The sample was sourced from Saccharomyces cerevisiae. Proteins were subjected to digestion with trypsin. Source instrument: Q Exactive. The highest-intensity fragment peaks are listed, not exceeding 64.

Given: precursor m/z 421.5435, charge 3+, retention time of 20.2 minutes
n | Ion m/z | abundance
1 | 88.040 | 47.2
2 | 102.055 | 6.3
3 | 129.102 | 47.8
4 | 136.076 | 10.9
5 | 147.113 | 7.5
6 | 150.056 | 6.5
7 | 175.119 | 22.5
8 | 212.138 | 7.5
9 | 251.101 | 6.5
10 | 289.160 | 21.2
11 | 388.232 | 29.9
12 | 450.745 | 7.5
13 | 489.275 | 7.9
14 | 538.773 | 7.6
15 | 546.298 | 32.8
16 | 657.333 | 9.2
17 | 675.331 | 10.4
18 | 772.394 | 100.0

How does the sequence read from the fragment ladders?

With m/z 421.5435 and charge 3+, the precursor has a neutral mass of 1261.609 Da.

y ions in order from the C-terminus, measured from water plus a proton (19.018):
y1 175.119: +156.101 = R
y2 289.160: +114.041 = N
y3 388.232: +99.072 = V
y4 489.275: +101.043 = T
y5 546.298: +57.023 = G
y6 675.331: +129.033 = E
y7 772.394: +97.063 = P
From the final y ion to the whole peptide (MH+): 490.22 = a stretch that the mass alone does not identify

Combined: {490.22}PEGTVNR. These steps give only the mass of each gap.

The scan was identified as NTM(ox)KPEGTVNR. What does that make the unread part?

The gap of 490.22 is NTM(ox)K, calculated 490.221.
Its calculated mass is 1261.608 Da, and the precursor gives 1261.609.

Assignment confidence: 0.99
Ions assigned: {"102.055": "imm(E)", "175.119": "y1", "289.160": "y2", "388.232": "y3", "450.745": "y8++", "489.275": "y4", "546.298": "y5", "657.333": "y6-H2O", "675.331": "y6", "772.394": "y7"}